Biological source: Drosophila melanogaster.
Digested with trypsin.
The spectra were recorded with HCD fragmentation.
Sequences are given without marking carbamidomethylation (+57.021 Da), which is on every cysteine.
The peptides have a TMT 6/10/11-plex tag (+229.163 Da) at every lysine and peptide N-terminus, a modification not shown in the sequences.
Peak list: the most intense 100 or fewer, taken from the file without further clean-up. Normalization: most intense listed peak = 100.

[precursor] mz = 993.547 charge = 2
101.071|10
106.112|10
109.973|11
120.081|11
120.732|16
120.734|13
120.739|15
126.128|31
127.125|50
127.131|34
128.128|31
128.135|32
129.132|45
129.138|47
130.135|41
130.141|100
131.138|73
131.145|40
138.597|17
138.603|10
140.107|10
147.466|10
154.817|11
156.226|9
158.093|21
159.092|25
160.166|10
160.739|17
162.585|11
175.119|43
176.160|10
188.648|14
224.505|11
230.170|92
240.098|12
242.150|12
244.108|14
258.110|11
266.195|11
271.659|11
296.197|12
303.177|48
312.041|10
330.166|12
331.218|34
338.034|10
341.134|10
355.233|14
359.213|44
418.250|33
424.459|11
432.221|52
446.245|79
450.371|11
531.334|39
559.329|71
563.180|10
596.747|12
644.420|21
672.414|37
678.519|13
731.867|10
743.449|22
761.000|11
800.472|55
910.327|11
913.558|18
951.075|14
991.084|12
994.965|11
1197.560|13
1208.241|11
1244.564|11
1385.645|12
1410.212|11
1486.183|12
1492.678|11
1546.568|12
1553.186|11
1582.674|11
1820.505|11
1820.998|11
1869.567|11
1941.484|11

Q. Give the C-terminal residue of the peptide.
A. Residue: arginine (R).

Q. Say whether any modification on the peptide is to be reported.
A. Nope.

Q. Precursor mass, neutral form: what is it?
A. Using (m/z − 1.00728) × 2, the mass is 1985.079 Da.

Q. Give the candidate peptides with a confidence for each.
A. ESLLAGIIVAGWDEQR
Estimated confidence: high

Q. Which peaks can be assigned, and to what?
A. [(101.07, "Q immonium"), (126.13, "tag reporter"), (127.13, "tag reporter"), (127.13, "tag reporter"), (128.13, "tag reporter"), (128.14, "tag reporter"), (129.13, "tag reporter"), (129.14, "tag reporter"), (130.14, "tag reporter"), (130.14, "tag reporter"), (131.14, "tag reporter"), (131.15, "tag reporter"), (158.09, "y1-NH3+"), (159.09, "W immonium"), (175.12, "y1+"), (230.17, "intact tag"), (240.10, "internal EQ-H2O"), (242.15, "internal LAG"), (244.11, "internal GW"), (258.11, "internal EQ"), (303.18, "y2+"), (331.22, "a1+"), (355.23, "internal LLAG"), (359.21, "b1+"), (418.25, "a2+"), (432.22, "y3+"), (446.25, "b2+"), (531.33, "a3+"), (559.33, "b3+"), (644.42, "a4+"), (672.41, "b4+"), (743.45, "b5+"), (800.47, "b6+"), (913.56, "b7+")]

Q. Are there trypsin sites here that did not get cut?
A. No missed cleavages.

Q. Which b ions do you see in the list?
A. b1, b2, b3, b4, b5, b6 and b7.

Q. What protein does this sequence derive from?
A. Proteasome subunit beta (Prosbeta1, Q95SA6), residues 107 to 122.

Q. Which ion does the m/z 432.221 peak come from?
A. What appears at m/z 432.221 is y3+, namely the last 3 residues (EQR), charge 1+.